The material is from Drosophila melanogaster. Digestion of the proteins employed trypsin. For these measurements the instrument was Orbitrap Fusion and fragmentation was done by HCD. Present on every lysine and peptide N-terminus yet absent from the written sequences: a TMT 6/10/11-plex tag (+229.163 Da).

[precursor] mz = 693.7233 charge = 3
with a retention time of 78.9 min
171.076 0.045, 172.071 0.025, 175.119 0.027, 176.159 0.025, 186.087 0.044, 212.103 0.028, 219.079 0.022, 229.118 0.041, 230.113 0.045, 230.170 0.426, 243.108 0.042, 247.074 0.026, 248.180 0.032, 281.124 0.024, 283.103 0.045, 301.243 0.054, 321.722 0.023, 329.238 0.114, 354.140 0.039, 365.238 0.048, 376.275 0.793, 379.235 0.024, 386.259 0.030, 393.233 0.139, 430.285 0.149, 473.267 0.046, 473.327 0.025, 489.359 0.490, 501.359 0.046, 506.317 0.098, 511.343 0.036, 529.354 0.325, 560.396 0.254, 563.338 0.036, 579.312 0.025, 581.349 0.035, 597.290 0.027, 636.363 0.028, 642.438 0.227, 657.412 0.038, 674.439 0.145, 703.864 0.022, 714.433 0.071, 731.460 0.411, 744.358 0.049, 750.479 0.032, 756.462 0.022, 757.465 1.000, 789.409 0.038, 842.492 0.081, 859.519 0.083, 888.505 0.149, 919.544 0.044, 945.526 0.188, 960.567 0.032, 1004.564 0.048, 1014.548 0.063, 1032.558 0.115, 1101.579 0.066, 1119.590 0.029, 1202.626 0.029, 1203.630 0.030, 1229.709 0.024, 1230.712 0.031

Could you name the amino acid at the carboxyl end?
It is lysine (K).

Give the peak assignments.
- y1, 376.275
- y2, 489.359
- y3, 560.396
- y4, 674.439
- y5, 731.460
- y6, 859.519
- y7, 960.567
- b1, 329.238
- b2, 430.285
- b3, 529.354
- b4, 642.438
- b5, 757.465
- b6, 888.505
- b7, 945.526
- b8, 1032.558
- b9, 1119.590
- y4-NH3, 657.412
- y5-NH3, 714.433
- y6-NH3, 842.492
- b3-H2O, 511.343
- b8-H2O, 1014.548
- b9-H2O, 1101.579
- b10-H2O, 1202.626
- a1, 301.243
- a3, 501.359
- a8, 1004.564
- int(GN), 172.071
- int(QG), 186.087
- int(TQ-H2O), 212.103
- int(DM-CO), 219.079
- int(LD), 229.118
- int(TQ), 230.113
- int(GNA), 243.108
- int(DM), 247.074
- whole tag, 230.170
- b10-H2O 13C, 1203.630

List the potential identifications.
VTVLDMGSSTQGNAIK (99%)

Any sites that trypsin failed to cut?
No missed cleavages.

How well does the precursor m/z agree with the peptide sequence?
We calculate m/z 693.7222, so the error is +1.6 ppm.

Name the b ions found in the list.
b1, b2, b3, b4, b5, b6, b7, b8 and b9.

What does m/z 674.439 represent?
The m/z 674.439 peak is y4, meaning the last 4 residues (NAIK), charge 1+.